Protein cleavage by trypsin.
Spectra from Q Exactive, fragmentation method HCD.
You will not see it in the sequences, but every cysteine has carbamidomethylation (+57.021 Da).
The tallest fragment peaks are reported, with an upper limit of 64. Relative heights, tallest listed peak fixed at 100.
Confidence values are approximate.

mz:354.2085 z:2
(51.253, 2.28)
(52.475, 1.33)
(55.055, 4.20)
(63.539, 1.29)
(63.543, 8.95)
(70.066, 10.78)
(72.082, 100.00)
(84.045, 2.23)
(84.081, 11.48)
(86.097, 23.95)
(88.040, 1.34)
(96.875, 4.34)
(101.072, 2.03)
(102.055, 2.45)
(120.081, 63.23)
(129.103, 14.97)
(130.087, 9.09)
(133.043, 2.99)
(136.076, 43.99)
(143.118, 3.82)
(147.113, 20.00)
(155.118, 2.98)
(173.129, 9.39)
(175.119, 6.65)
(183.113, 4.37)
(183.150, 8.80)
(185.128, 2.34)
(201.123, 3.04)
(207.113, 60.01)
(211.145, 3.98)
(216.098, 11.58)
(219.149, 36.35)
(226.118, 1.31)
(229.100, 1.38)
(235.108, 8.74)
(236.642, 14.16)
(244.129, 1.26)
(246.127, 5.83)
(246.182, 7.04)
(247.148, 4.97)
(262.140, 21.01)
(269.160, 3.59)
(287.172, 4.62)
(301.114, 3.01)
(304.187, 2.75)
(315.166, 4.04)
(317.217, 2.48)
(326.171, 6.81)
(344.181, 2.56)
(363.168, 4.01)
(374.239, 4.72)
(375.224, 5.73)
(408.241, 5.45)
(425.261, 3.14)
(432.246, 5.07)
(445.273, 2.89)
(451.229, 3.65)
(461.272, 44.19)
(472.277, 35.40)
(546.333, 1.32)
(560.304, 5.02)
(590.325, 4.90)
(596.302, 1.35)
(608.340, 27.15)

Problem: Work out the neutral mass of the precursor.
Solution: The neutral mass is 706.402 Da, from (m/z − 1.00728) × 2.

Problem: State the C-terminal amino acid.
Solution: Lysine, written K.

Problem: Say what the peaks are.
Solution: 72.082 V immonium | 84.081 K-17 immonium | 120.081 F immonium | 129.103 y1-18 | 130.087 y1-17 | 147.113 y1 | 207.113 internal-FS-28 | 216.098 internal-SGA | 219.149 a2 | 235.108 internal-FS | 246.182 y2 | 247.148 b2 | 315.166 internal-SGAV | 317.217 y3 | 363.168 internal-FSGA | 374.239 y4 | 461.272 y5 | 590.325 y6-18 | 608.340 y6

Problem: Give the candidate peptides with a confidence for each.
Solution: VFSGAVK
Probability correct: 0.99